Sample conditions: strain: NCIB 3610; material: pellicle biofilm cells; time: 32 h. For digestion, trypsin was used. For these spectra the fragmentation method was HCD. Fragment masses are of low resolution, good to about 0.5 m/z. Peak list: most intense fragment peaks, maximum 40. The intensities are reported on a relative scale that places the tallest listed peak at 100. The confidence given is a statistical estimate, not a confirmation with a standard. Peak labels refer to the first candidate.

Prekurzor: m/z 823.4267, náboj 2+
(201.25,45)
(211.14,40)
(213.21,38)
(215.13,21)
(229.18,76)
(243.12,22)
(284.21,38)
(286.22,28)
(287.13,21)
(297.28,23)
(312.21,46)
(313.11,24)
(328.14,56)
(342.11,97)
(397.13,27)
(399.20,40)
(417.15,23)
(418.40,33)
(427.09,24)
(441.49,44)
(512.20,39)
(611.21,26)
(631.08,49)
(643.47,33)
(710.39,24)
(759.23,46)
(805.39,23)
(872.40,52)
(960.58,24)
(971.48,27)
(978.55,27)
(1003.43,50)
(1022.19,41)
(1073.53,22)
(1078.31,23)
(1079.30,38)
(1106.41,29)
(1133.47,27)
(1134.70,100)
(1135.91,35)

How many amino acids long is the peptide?
It has 14 residues.

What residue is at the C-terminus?
Residue: arginine (R).

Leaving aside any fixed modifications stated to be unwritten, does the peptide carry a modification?
None.

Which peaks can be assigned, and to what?
201.25 [a2+], 211.14 [b2-H2O+], 229.18 [b2+], 342.11 [b3+], 418.40 [y3+], 512.20 [b5+], 631.08 [y5+], 643.47 [b6+], 759.23 [y6+], 872.40 [y7+], 1003.43 [y8+], 1134.70 [y9+]

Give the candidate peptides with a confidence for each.
DLLVAMMIQNVQDR
ID confidence: confident, 99%

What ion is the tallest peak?
You are looking at y9+ at m/z 1134.70, which corresponds to the last 9 residues (MMIQNVQDR), charge 1+.

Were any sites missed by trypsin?
Missed sites: 0.